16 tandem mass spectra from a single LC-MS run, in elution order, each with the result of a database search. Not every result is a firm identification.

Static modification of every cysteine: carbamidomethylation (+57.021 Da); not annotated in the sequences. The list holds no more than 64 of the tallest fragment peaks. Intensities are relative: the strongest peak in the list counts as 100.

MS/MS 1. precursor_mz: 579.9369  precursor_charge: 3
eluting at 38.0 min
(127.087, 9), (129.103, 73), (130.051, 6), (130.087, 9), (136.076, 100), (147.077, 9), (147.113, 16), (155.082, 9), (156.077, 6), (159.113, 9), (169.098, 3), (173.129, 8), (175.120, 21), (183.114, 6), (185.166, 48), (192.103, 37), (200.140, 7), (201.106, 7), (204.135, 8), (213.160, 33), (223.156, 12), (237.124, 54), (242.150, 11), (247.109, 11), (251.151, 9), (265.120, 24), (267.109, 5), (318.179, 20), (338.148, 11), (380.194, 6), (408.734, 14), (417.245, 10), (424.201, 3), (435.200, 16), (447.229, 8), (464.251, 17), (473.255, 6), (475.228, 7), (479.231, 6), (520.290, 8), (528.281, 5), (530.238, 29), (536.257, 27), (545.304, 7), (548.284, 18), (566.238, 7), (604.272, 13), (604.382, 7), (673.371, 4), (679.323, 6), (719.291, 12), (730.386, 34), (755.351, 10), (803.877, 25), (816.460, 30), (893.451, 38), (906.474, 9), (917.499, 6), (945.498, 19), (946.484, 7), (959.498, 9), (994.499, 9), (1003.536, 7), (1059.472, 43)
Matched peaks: 175.120 (y1 +R), 475.228 (y4 +QGD), 604.272 (y5 +E), 719.291 (y6 +D), 424.201 (y7++ +K), 1059.472 (y9 +PD), 530.238 (y9++), 755.351 (y13++), 803.877 (y14++ +P), 536.257 (y14+++), 566.238 (b5), 679.323 (b6 +I), 201.106 (a2)
Possible peptides:
1. MPAEHIPDKDEQGDR [high]
Formula: C71H112N22O27S | Calculated mass: 1736.7788 Da | Matched intensity: 20% | Observed mass: 1736.789 Da | Specificity: one end was not made by the enzyme | Order not fixed by the main ion series: A3-H5, P7-D8, Q12-D14

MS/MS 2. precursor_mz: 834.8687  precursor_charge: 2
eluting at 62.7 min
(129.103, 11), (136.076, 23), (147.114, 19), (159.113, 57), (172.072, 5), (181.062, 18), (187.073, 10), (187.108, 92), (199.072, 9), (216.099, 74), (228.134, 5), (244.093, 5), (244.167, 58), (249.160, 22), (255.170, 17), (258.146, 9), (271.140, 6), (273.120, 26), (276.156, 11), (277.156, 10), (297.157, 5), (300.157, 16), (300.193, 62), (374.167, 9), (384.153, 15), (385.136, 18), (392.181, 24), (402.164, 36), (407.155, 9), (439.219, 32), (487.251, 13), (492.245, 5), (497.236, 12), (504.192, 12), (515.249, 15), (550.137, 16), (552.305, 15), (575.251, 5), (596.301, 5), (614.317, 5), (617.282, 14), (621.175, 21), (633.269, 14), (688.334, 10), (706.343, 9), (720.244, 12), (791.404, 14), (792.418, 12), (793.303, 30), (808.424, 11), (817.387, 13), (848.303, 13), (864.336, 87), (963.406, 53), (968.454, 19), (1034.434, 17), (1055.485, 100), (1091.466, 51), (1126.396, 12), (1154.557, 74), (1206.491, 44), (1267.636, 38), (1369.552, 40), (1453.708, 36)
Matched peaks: 147.114 (y1 +K), 244.167 (y2 +P), 633.269 (y5 +NCD), 793.303 (y6 +C), 864.336 (y7 +A), 963.406 (y8 +V), 1034.434 (y9 +A), 1091.466 (y10 +G), 1206.491 (y11 +D), 1369.552 (y12 +Y), 187.108 (b2 +SV), 300.193 (b3 +I), 706.343 (b7), 129.103 (y1-H2O), 688.334 (b7-H2O), 159.113 (a2), 228.134 (internal GAV), 244.093 (internal DGA), 249.160 (internal IY-CO), 277.156 (internal IY), 392.181 (internal IYD), 407.155 (internal YDGA), 550.137 (internal CNCD), 136.076 (immonium Y)
Possible peptides:
1. SVIYDGAVACNCDPK [fairly high]
Formula: C69H109N19O25S2 | Calculated mass: 1667.7283 Da | Matched intensity: 49% | Observed mass: 1667.723 Da | Specificity: one end was not made by the enzyme | Order not fixed by the main ion series: S1-V2, N11-D13

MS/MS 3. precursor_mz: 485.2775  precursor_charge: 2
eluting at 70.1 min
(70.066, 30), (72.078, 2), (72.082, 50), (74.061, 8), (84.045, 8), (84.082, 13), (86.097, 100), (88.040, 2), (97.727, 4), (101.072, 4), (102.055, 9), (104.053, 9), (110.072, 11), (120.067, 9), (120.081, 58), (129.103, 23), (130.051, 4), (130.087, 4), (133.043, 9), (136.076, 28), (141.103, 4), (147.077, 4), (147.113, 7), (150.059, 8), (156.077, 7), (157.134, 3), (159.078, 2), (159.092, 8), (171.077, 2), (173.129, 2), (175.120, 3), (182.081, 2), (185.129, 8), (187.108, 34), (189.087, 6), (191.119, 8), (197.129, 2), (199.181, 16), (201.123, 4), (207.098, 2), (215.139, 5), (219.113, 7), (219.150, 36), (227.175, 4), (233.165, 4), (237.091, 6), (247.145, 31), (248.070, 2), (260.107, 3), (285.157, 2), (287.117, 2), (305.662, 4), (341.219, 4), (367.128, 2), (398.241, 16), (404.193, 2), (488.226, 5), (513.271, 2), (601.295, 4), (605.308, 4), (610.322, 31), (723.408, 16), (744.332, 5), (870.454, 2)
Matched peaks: 147.113 (y1 +K), 341.219 (y3 +PP), 398.241 (y4 +G), 513.271 (y5 +D), 610.322 (y6 +P), 305.662 (y6++), 723.408 (y7 +L), 247.145 (b2 +VF), 129.103 (y1-H2O), 130.087 (y1-NH3), 219.150 (a2), 70.066 (immonium P), 72.082 (immonium V), 84.082 (immonium K-NH3), 86.097 (immonium L/I), 88.040 (immonium D), 120.081 (immonium F)
Possible peptides:
1. VFLPDGPPK [high]
Formula: C47H72N10O12 | Calculated mass: 968.5331 Da | Matched intensity: 59% | Observed mass: 968.540 Da | Specificity: one end was not made by the enzyme | Order not fixed by the main ion series: V1-F2

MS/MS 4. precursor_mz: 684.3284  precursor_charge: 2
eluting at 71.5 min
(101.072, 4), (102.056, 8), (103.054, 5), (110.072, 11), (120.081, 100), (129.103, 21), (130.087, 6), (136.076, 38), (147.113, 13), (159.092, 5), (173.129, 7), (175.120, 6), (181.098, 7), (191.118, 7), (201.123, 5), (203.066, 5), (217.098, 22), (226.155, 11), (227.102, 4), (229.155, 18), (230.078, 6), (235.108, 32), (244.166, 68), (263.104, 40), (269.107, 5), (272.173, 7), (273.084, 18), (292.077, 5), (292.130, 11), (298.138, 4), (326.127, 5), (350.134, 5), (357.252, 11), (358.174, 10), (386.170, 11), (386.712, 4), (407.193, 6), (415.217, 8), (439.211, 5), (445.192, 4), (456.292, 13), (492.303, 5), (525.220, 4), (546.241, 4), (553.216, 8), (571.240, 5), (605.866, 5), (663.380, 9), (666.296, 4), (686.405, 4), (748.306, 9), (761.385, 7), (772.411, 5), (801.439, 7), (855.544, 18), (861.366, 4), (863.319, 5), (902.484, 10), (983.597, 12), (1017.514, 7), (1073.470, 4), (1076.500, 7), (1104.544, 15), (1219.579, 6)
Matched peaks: 147.113 (y1 +K), 244.166 (y2 +P), 357.252 (y3 +I), 686.405 (y6 +TEV), 801.439 (y7 +D), 902.484 (y8 +T), 1017.514 (y9 +D), 1104.544 (y10 +S), 1219.579 (y11 +D), 263.104 (b2 +FD), 350.134 (b3 +S), 129.103 (y1-H2O), 130.087 (y1-NH3), 226.155 (y2-H2O), 235.108 (a2), 203.066 (internal DS), 445.192 (internal DTEV), 102.056 (immonium E), 120.081 (immonium F)
Possible peptides:
1. FDSDTDTEVIPK picked at isotope +1 [high]
Formula: C59H91N13O24 | Calculated mass: 1365.6300 Da | Matched intensity: 50% | Observed mass: 1366.642 Da (M+1 peak) | Order not fixed by the main ion series: T7-V9

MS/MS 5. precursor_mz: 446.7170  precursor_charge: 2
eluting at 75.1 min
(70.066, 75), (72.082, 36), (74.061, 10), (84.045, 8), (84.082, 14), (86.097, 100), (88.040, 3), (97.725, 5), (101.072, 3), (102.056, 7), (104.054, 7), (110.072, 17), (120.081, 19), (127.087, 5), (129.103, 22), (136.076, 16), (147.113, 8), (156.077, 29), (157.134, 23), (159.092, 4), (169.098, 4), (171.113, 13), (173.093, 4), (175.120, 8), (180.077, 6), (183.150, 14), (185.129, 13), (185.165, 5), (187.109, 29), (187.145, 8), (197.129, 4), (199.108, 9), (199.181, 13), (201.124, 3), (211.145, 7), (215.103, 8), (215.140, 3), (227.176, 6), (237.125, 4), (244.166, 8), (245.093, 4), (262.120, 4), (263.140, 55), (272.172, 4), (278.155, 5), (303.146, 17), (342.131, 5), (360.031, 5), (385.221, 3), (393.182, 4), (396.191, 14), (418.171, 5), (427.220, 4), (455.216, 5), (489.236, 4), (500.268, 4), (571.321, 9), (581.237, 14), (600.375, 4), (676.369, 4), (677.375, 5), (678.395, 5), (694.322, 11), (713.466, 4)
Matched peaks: 156.077 (y1 +H), 303.146 (y2 +F), 418.171 (y3 +D), 581.237 (y4 +Y), 694.322 (y5 +L), 396.191 (y6++ +P), 199.108 (b2 +TP), 74.061 (a1), 171.113 (a2), 183.150 (internal PL-CO), 211.145 (internal PL), 489.236 (internal PLYD), 70.066 (immonium P), 86.097 (immonium L/I), 88.040 (immonium D), 110.072 (immonium H), 120.081 (immonium F), 136.076 (immonium Y)
Possible peptides:
1. TPLYDFH [high]
Formula: C43H57N9O12 | Calculated mass: 891.4127 Da | Matched intensity: 49% | Observed mass: 891.419 Da | Specificity: one end was not made by the enzyme | Order not fixed by the main ion series: none

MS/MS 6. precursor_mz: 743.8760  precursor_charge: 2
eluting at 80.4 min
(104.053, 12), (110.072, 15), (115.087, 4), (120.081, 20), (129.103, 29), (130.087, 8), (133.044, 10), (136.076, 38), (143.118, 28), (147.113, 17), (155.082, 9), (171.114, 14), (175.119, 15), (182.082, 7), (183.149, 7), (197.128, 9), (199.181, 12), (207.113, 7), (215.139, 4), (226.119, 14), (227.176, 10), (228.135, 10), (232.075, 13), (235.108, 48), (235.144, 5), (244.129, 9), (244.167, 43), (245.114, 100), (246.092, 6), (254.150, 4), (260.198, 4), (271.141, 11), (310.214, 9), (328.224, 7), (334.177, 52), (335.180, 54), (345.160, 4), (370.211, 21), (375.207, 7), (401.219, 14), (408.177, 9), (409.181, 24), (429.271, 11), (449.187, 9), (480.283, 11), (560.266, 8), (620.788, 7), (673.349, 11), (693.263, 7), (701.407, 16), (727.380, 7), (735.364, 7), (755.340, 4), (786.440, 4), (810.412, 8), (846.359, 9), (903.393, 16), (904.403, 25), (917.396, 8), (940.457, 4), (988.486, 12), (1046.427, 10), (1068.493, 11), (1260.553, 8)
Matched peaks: 175.119 (y1 +R), 401.219 (y3 +PE), 846.359 (y8), 917.396 (y9 +A), 227.176 (b2 +LL), 328.224 (b3 +T), 310.214 (b3-H2O), 199.181 (a2), 735.364 (parent-NH3++)
Possible peptides:
1. LLTLEAADSGDPER [medium]
Observed mass: 1485.737 Da

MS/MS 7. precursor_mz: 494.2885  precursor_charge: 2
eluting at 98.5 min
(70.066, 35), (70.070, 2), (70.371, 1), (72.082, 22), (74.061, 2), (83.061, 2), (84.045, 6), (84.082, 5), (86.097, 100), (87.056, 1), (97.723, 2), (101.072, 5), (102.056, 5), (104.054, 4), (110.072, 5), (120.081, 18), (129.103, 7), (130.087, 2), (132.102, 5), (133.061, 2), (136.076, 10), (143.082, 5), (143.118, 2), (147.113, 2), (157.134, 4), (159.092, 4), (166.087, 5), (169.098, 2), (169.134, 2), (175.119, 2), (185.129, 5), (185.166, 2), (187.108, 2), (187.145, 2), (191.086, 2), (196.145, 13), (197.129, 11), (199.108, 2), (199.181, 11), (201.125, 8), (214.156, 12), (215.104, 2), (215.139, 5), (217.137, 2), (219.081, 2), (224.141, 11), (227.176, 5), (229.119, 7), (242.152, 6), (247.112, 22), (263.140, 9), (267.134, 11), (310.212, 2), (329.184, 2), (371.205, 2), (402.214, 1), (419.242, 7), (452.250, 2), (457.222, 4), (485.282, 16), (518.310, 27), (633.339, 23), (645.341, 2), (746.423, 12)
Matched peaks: 166.087 (y1 +F), 263.140 (y2 +P), 419.242 (y3 +R), 518.310 (y4 +V), 633.339 (y5 +D), 746.423 (y6 +I), 242.152 (b2 +QL), 402.214 (y3-NH3), 224.141 (b2-H2O), 452.250 (b4-H2O), 101.072 (a1), 214.156 (a2), 485.282 (parent-H2O++), 187.108 (internal DV-CO), 199.181 (internal LI-CO), 201.125 (internal ID-CO), 215.104 (internal DV), 227.176 (internal LI), 229.119 (internal ID), 371.205 (internal DVR), 70.066 (immonium P), 72.082 (immonium V), 84.045 (immonium Q-NH3), 86.097 (immonium L/I), 120.081 (immonium F)
Possible peptides:
1. QLIDVRPF [high]
Formula: C46H74N12O12 | Calculated mass: 986.5549 Da | Matched intensity: 68% | Observed mass: 986.562 Da | Specificity: one end was not made by the enzyme | Order not fixed by the main ion series: Q1-L2

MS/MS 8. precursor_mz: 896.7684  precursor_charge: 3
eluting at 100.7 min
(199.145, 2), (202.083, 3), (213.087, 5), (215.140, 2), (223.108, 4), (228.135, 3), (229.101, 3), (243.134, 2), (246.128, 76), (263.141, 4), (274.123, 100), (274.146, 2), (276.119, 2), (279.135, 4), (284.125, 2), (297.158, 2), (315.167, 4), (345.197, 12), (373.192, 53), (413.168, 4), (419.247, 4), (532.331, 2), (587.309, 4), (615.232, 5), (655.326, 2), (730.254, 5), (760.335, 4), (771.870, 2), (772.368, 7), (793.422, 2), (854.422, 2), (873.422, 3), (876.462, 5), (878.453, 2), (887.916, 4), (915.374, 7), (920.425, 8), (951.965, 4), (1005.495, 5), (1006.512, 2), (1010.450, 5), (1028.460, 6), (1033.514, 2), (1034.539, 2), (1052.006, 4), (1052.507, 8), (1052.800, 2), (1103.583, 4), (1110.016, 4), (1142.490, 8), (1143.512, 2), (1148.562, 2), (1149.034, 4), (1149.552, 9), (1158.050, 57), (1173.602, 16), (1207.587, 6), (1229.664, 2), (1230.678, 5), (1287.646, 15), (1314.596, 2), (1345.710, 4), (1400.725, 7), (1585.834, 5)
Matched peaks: 419.247 (y3 +MLR), 532.331 (y4 +L), 876.462 (y7 +NTE), 1005.495 (y8 +E), 1173.602 (y10 +PA), 587.309 (y10++), 1287.646 (y11 +N), 1400.725 (y12 +I), 1585.834 (y14 +GK), 793.422 (y14++), 951.965 (y17++ +SDD), 1052.006 (y19++ +AE), 1158.050 (y21++ +PD), 772.368 (y21+++), 1207.587 (y22++ +V), 274.123 (b2 +CL), 373.192 (b3 +V), 1149.034 (y21-H2O++), 1149.552 (y21-NH3++), 246.128 (a2), 345.197 (a3), 213.087 (internal PD), 215.140 (internal EL-CO), 228.135 (internal IN), 243.134 (internal EL), 284.125 (internal PDA), 413.168 (internal PDAE), 615.232 (internal PDAESD), 1052.507 (y19++ isotope)
Possible peptides:
1. CLVPDAESDDGKINPAENTELMLR picked at isotope +1 [high]
Formula: C111H183N31O42S2 | Calculated mass: 2686.2578 Da | Matched intensity: 78% | Observed mass: 2687.283 Da (M+1 peak) | Order not fixed by the main ion series: C1-L2, P4-D5, A6-E7, S8-D10, G11-K12, P15-A16, N18-E20, M22-R24

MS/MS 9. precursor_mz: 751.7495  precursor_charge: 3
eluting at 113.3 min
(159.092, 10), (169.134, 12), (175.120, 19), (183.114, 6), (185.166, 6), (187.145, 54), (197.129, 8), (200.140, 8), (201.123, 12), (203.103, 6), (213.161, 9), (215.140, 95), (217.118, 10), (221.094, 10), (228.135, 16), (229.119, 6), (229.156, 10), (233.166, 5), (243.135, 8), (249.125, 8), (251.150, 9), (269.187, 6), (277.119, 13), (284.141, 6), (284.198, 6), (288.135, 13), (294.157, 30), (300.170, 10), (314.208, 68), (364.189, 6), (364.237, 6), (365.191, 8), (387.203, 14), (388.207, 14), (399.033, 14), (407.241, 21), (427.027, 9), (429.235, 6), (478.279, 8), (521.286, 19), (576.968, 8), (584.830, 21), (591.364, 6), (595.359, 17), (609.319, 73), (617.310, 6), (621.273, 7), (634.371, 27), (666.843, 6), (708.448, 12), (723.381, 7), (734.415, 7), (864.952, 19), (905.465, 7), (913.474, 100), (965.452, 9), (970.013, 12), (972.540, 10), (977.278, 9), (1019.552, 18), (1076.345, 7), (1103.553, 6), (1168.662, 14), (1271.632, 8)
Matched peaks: 175.120 (y1 +R), 617.310 (y11++), 666.843 (y12++ +V), 723.381 (y13++ +I), 864.952 (y15++ +PW), 913.474 (y16++ +P), 970.013 (y17++ +L), 1019.552 (y18++ +V), 215.140 (b2 +TL), 314.208 (b3 +V), 197.129 (b2-H2O), 187.145 (a2), 185.166 (internal LV-CO), 213.161 (internal LV), 284.141 (internal PW), 300.170 (internal WI), 159.092 (immonium W)
Possible peptides:
1. TLVLPPWIVYPSQRPGGSER picked at isotope +1 [fairly high]
Formula: C104H162N28O28 | Calculated mass: 2251.2113 Da | Matched intensity: 44% | Observed mass: 2252.227 Da (M+1 peak) | Order not fixed by the main ion series: T1-L2, P6-W7, Y10-E19

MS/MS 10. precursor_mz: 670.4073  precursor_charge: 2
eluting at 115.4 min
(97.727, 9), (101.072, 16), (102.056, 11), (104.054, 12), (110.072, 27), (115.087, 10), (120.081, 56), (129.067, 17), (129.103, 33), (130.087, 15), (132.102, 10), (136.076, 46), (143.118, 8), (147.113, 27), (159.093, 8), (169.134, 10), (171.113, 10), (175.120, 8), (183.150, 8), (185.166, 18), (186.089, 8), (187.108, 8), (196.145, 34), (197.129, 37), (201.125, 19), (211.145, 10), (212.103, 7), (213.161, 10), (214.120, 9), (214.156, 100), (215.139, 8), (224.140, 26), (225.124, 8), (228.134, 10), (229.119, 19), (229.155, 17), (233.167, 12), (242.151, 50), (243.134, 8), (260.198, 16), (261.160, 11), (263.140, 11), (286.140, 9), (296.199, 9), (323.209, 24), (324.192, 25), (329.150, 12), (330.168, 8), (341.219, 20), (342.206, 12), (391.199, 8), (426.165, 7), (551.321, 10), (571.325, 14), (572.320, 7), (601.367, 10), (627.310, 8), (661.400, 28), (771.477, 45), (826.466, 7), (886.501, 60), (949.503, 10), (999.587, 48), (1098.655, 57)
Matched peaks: 147.113 (y1 +K), 260.198 (y2 +L), 601.367 (y5 +NNI), 771.477 (y7 +GL), 886.501 (y8 +D), 999.587 (y9 +L), 1098.655 (y10 +V), 242.151 (b2 +QI), 341.219 (b3 +V), 129.103 (y1-H2O), 130.087 (y1-NH3), 224.140 (b2-H2O), 225.124 (b2-NH3), 323.209 (b3-H2O), 324.192 (b3-NH3), 551.321 (b5-H2O), 101.072 (a1), 214.156 (a2), 661.400 (parent-H2O++), 143.118 (internal GL-CO), 171.113 (internal GL), 185.166 (internal IV-CO), 201.125 (internal LD-CO), 213.161 (internal IV), 228.134 (internal LN), 229.119 (internal LD), 286.140 (internal LDG)
Possible peptides:
1. QIVLDGLNNILK [high]
Formula: C60H106N16O18 | Calculated mass: 1338.7871 Da | Matched intensity: 58% | Observed mass: 1338.800 Da | Specificity: one end was not made by the enzyme | Order not fixed by the main ion series: Q1-I2, G6-L7, N8-I10

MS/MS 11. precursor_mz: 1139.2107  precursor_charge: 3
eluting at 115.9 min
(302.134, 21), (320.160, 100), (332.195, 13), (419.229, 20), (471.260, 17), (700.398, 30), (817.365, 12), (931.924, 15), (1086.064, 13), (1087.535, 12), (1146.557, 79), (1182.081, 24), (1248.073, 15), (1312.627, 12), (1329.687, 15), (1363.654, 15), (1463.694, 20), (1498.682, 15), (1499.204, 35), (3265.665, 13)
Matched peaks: 332.195 (y3 +NAK), 1146.557 (y20++), 1182.081 (y21++ +A), 1498.682 (y27++), 320.160 (b3 +TAF), 419.229 (b4 +V)
Possible peptides:
1. TAFVANSTEMAPVYDDEGVDEETKQLLENAK picked at isotope +1 [low]
Observed mass: 3414.610 Da (M+1 peak)

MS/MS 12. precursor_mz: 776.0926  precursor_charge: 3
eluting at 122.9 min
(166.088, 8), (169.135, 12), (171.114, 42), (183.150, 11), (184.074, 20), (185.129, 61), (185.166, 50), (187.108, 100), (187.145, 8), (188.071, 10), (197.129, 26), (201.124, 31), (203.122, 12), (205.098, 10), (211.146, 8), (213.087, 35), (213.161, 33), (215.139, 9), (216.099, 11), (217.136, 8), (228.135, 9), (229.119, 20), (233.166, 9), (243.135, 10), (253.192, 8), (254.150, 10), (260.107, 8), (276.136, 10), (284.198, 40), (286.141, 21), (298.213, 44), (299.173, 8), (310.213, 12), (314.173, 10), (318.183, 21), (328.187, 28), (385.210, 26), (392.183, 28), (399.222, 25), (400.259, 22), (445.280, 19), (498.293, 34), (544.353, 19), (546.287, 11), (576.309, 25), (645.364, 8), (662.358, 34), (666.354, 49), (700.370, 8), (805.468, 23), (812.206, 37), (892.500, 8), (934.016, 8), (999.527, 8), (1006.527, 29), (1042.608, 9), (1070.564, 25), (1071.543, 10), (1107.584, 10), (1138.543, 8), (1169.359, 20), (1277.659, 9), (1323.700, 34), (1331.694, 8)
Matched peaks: 700.370 (y6), 999.527 (y9 +ADL), 1070.564 (y10 +A), 1323.700 (y13 +PGV), 662.358 (y13++), 1071.543 (y20++), 185.129 (b2 +LA), 298.213 (b3 +L), 576.309 (b5 +YD), 1006.527 (y19-NH3++), 228.135 (internal GVA), 254.150 (internal PGV), 299.173 (internal GVAA), 328.187 (internal DIV), 392.183 (internal LYD)
Possible peptides:
1. LALYDIVNTPGVAADLSHISTR [medium]
Observed mass: 2325.256 Da

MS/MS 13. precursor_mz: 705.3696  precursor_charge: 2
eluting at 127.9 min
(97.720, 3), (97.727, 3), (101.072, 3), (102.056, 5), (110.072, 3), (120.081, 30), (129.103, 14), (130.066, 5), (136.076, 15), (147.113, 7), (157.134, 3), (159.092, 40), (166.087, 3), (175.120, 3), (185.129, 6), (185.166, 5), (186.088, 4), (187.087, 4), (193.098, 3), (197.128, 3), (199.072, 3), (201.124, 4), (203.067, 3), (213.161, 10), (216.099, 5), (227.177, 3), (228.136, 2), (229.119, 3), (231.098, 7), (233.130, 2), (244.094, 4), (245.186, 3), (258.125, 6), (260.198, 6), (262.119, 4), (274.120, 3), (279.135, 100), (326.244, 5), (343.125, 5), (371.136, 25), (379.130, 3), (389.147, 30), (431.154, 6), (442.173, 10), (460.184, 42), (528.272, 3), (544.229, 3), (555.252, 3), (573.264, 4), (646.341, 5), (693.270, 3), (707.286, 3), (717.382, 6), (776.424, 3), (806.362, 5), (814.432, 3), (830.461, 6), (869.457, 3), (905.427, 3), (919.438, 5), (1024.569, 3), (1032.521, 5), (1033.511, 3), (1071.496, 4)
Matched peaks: 279.135 (y2 +PY), 213.161 (b2 +VL), 326.244 (b3 +I), 869.457 (b8), 1032.521 (b9 +Y), 185.166 (a2), 102.056 (immonium E), 136.076 (immonium Y)
Possible peptides:
1. VLIIGDEEYVPY [low]
Observed mass: 1408.725 Da

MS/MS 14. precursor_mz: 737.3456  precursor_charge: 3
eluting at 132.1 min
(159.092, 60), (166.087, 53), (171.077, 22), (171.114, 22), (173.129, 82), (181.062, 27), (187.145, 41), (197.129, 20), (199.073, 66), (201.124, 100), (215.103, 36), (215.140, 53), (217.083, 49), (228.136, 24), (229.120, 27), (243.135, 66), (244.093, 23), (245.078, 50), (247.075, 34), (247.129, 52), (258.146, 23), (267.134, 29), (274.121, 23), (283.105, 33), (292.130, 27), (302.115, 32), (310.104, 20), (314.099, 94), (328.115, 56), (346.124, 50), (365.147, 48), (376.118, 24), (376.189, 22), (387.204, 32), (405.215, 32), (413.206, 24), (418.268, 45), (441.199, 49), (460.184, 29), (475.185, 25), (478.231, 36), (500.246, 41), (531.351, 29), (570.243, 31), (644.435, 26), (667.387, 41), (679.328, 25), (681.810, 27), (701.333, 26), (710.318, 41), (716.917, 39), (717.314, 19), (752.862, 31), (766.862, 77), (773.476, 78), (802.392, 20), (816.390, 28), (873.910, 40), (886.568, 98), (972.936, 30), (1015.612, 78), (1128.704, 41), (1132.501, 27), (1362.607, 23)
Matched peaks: 247.129 (y2 +ID), 500.246 (b4), 1132.501 (b9), 1362.607 (b11 +MV), 681.810 (b11++), 710.318 (b12++ +G), 766.862 (b13++ +L), 816.390 (b14++ +V), 873.910 (b15++ +D), 229.120 (y2-H2O), 972.936 (b17-H2O++)
Possible peptides:
1. RDVEKEMEDMVGLVDESID picked at isotope +1 [fairly high]
Formula: C90H149N23O37S2 | Calculated mass: 2207.9926 Da | Matched intensity: 16% | Observed mass: 2209.015 Da (M+1 peak) | Order not fixed by the main ion series: R1-E4, K5-D9, M10-V11, E16-S17, I18-D19

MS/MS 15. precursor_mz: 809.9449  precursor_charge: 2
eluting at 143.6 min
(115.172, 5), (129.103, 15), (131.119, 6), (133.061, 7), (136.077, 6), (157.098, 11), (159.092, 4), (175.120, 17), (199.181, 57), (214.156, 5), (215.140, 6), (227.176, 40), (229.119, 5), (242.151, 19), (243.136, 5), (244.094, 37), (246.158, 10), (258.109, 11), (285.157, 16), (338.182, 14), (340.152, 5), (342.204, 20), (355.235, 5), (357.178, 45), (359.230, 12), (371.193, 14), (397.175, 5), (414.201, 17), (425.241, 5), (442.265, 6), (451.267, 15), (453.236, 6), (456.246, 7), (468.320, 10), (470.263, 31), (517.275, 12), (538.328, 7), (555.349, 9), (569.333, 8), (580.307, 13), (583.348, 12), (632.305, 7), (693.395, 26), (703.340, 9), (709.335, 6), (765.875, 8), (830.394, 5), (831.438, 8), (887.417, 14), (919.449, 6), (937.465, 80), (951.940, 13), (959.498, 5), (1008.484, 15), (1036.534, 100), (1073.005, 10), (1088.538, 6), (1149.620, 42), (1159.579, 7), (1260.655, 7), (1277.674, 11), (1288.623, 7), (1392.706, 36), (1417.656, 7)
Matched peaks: 175.120 (y1 +R), 338.182 (y2 +Y), 451.267 (y3 +L), 580.307 (y4 +E), 693.395 (y5 +L), 937.465 (y7 +ED), 1036.534 (y8 +V), 1149.620 (y9 +L), 1277.674 (y10 +Q), 1392.706 (y11 +D), 227.176 (b2 +LL), 342.204 (b3 +D), 470.263 (b4 +Q), 583.348 (b5 +L), 919.449 (y7-H2O), 1260.655 (y10-NH3), 453.236 (b4-NH3), 199.181 (a2), 442.265 (a4), 555.349 (a5), 214.156 (internal QL-CO), 215.140 (internal LE-CO), 229.119 (internal LD), 242.151 (internal QL), 243.136 (internal LE), 244.094 (internal DQ), 357.178 (internal LDQ), 456.246 (internal DQLV), 136.077 (immonium Y)
Possible peptides:
1. LLDQLVEDLELYR [high]
Formula: C73H119N17O24 | Calculated mass: 1617.8614 Da | Matched intensity: 69% | Observed mass: 1617.875 Da | Specificity: one end was not made by the enzyme | Order not fixed by the main ion series: E7-D8

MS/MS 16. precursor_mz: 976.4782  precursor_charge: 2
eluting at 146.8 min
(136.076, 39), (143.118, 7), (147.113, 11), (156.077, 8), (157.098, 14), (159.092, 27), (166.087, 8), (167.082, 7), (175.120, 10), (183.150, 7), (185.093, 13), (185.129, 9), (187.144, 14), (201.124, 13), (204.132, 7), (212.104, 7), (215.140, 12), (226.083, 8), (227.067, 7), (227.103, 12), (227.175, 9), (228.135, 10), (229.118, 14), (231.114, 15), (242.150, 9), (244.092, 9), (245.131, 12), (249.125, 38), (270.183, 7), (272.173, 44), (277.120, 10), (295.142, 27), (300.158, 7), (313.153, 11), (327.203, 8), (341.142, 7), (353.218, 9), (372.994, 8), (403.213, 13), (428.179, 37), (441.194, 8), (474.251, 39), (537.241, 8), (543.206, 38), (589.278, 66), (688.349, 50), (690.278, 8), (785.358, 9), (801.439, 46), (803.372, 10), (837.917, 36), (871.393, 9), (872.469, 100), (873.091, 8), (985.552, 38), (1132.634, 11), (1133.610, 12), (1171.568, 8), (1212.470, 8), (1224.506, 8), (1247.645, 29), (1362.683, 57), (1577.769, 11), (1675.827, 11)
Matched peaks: 175.120 (y1 +R), 272.173 (y2 +P), 403.213 (y3 +M), 474.251 (y4 +A), 589.278 (y5 +D), 688.349 (y6 +V), 801.439 (y7 +L), 872.469 (y8 +A), 985.552 (y9 +L), 1132.634 (y10 +F), 1247.645 (y11 +D), 1577.769 (y14 +SQD), 837.917 (y15++ +P), 277.120 (b2 +EF), 249.125 (a2), 157.098 (internal PS-CO), 167.082 (internal PS-H2O), 185.093 (internal PS), 185.129 (internal LA), 244.092 (internal QD), 245.131 (internal FP), 295.142 (internal PSQ-H2O), 313.153 (internal PSQ), 428.179 (internal PSQD), 543.206 (internal PSQDD), 690.278 (internal PSQDDF)
Possible peptides:
1. EFPSQDDFLALVDAMPR picked at isotope +1 [high]
Formula: C87H131N21O28S | Calculated mass: 1949.9193 Da | Matched intensity: 62% | Observed mass: 1950.942 Da (M+1 peak) | Order not fixed by the main ion series: E1-F2, S4-D6

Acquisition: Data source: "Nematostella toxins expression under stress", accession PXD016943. The sample was taken from Nematostella vectensis. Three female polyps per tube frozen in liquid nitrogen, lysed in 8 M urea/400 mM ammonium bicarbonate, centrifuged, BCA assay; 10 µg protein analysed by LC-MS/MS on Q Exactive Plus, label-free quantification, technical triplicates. Sample conditions: material: whole polyps (3 females pooled); strain: North Carolina population; treatment: control (20 °C, normal conditions). The protein sample was treated with trypsin for digestion. The spectra were recorded with HCD fragmentation.